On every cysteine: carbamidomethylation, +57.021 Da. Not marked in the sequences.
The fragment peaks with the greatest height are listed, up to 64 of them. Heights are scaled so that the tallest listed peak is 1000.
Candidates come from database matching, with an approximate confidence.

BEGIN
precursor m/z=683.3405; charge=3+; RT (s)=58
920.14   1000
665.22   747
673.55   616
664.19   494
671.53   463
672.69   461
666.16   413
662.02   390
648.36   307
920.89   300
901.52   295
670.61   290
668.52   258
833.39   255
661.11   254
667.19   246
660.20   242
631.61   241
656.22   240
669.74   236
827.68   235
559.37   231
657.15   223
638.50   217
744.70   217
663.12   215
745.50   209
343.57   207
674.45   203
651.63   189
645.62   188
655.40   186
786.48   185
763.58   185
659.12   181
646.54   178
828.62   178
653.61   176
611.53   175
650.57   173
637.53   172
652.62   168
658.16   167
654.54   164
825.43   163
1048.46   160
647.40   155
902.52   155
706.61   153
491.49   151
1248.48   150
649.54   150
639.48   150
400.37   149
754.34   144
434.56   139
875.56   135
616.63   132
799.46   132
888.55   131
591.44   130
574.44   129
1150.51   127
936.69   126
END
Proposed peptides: no reliable match

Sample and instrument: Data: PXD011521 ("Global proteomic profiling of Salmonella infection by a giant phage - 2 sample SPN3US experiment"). Protease for the digest: trypsin. The instrument was LTQ Orbitrap Velos. Fragments were measured at unit resolution, so match them within 0.5 m/z.